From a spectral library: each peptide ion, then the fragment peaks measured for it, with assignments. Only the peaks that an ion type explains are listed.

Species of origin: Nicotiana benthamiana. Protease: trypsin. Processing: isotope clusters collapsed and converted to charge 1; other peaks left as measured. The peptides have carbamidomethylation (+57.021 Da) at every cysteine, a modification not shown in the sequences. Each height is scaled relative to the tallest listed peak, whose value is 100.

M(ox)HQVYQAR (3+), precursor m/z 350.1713
136.076 ... 100 Y immonium
175.119 ... 29 y1
246.156 ... 22 y2
285.101 ... 16 b2
357.188 ... 21 y3-NH3
374.214 ... 53 y3
413.160 ... 23 b3
512.229 ... 27 b4
537.277 ... 22 y4
Confidence: very strong

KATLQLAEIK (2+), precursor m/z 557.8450
101.071 ... 7 Q immonium
101.107 ... 6 a1
102.055 ... 9 E immonium
129.102 ... 100 y1-H2O
130.086 ... 18 y1-NH3
147.113 ... 50 y1
183.113 ... 12 b2-NH3
200.139 ... 15 b2
260.197 ... 42 y2
460.276 ... 9 y4
548.839 ... 14 precursor-H2O++
573.359 ... 12 y5
655.412 ... 9 b6
701.418 ... 15 y6
726.450 ... 8 b7
814.501 ... 17 y7
855.491 ... 43 b8
915.549 ... 56 y8
968.574 ... 19 b9
986.585 ... 57 y9
Confidence: very strong

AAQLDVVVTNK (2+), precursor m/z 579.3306
101.071 ... 92 Q immonium
115.086 ... 43 a2
129.102 ... 56 y1-H2O
130.086 ... 26 y1-NH3
143.081 ... 44 b2
147.113 ... 35 y1
173.128 ... 28 internal VT-CO
201.123 ... 30 internal VT
261.156 ... 50 y2
271.140 ... 62 b3
362.203 ... 56 y3
461.272 ... 44 y4
560.340 ... 46 y5
659.409 ... 31 y6
774.436 ... 100 y7
887.519 ... 97 y8
997.568 ... 66 y9-H2O
998.551 ... 21 y9-NH3
Confidence: very strong

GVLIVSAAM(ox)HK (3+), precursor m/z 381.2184
110.071 ... 10 H immonium
129.102 ... 100 a2
130.086 ... 9 y1-NH3
147.113 ... 17 y1
157.097 ... 19 b2
185.165 ... 16 internal VL-CO
199.180 ... 47 internal LI-CO
213.160 ... 6 internal VL
227.175 ... 24 internal LI
270.181 ... 5 b3
284.172 ... 8 y2
502.247 ... 7 y4
573.281 ... 9 y5
596.314 ... 14 y6-CH4SO
660.312 ... 51 y6
695.383 ... 19 y7-CH4SO
759.381 ... 50 y7
872.464 ... 6 y8
Confidence: very strong